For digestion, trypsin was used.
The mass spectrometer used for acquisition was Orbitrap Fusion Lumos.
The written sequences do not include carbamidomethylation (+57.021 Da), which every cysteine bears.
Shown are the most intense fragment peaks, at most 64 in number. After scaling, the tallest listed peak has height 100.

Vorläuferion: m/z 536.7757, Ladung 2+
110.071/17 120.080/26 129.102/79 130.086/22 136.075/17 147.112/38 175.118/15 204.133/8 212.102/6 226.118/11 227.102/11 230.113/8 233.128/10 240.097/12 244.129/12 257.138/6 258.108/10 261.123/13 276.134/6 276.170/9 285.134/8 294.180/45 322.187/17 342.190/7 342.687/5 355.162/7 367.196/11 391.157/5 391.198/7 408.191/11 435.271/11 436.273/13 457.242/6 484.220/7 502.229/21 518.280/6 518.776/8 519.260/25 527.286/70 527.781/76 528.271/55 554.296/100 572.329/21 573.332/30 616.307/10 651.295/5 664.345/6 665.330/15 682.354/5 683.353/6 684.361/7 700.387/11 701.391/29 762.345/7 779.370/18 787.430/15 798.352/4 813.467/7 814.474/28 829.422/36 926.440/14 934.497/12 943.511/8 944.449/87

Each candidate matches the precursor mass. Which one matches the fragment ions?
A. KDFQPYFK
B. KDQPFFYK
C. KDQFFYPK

A, sequence KDFQPYFK. How many b and y ions does each candidate match? 13 for A, 7 for B and 7 for C.

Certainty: 0.99
Explained peaks: 120.080 immonium F | 129.102 y1-H2O+ | 130.086 y1-NH3+ | 136.075 immonium Y | 147.112 y1+ | 226.118 b2-H2O+ | 227.102 b2-NH3+ | 233.128 PY-CO internal | 244.129 b2+ | 261.123 PY internal | 276.134 FQ internal | 276.170 y2-H2O+ | 294.180 y2+ | 391.157 DFQ internal | 391.198 b3+ | 408.191 PYF internal | 457.242 y3+ | 502.229 b4-NH3+ | 519.260 b4+ | 554.296 y4+ | 616.307 b5+ | 665.330 y5-NH3+ | 682.354 y5+ | 762.345 b6-NH3+ | 779.370 b6+ | 829.422 y6+ | 926.440 b7+ | 944.449 y7+